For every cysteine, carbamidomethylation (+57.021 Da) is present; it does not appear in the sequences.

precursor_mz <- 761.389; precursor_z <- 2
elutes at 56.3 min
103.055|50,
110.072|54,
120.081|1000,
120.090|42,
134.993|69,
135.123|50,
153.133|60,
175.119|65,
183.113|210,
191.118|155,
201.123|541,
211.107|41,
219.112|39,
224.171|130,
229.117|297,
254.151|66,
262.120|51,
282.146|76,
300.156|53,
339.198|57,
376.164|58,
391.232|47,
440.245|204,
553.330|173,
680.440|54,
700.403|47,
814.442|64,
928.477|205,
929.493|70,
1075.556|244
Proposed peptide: EVAFFNNFLTDAK(+6) - 0.99
PTMs: a heavy SILAC label on K13; Explained intensity: 83%; Cleavages seen: 11 of 12; Protein: Serrate RNA effector molecule homolog (Srrt, Q99MR6); Location: 745-757; Neutral mass: 1520.763 Da; Order not shown by the fragments: E1-V2
Peak identities: 120.081 -> imm. F; 135.123 -> y_1-H2O; 153.133 -> y_1; 191.118 -> internal-AF-CO; 201.123 -> a_2; 211.107 -> b_2-H2O; 219.112 -> internal-AF; 224.171 -> y_2; 229.117 -> b_2; 262.120 -> internal-FN; 282.146 -> b_3-H2O; 300.156 -> b_3; 339.198 -> y_3; 376.164 -> internal-FNN; 440.245 -> y_4; 553.330 -> y_5; 700.403 -> y_6; 814.442 -> y_7; 928.477 -> y_8; 1075.556 -> y_9

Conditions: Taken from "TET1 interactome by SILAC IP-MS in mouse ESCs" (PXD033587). The specimen is from Mus musculus. Experimental condition: material: embryonic stem cells; silac mix: Tet1 FLAG IP (light) vs empty vector IP (heavy). Digested with trypsin. Mass spectrometer LTQ Orbitrap Velos, fragmentation HCD.